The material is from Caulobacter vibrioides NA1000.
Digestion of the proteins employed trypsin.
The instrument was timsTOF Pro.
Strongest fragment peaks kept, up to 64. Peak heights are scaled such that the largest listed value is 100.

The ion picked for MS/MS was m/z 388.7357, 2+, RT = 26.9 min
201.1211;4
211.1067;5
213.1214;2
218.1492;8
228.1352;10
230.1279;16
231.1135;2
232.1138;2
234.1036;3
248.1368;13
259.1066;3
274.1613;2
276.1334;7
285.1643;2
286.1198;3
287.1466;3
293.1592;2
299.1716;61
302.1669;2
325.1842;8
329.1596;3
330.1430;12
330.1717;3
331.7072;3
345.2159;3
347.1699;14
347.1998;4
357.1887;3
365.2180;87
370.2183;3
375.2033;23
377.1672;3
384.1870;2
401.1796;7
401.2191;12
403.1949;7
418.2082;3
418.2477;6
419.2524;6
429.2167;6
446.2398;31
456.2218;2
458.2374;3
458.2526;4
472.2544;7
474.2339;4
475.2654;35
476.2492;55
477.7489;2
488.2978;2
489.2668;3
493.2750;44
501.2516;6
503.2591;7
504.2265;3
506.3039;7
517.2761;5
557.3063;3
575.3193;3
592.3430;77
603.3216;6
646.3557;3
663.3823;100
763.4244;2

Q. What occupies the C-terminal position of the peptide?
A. Lysine [K].

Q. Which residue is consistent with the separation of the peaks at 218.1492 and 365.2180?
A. A residue mass of 147.0684, that of phenylalanine (F), matches the observed gap of 147.0688.

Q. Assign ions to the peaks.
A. 201.1211: y2-NH3, 218.1492: y2, 228.1352: internal VQ, 248.1368: internal QF-CO, 276.1334: internal QF, 299.1716: internal AVQ, 347.1699: internal QFA, 365.2180: y3, 375.2033: internal VQF, 446.2398: internal AVQF, 475.2654: y4-H2O, 476.2492: y4-NH3, 493.2750: y4, 575.3193: y5-NH3, 592.3430: y5, 646.3557: y6-NH3, 663.3823: y6

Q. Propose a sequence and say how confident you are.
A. IAVQFAK, 99%

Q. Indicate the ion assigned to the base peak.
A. m/z 663.3823 is y6: the last 6 residues (AVQFAK), charge 1+.

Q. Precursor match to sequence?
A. The m/z should be 388.7369 in theory, so the error is -3.1 ppm.

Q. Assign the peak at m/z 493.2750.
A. The annotation at m/z 493.2750 is y4, which stands for the last 4 residues (QFAK), charge 1+.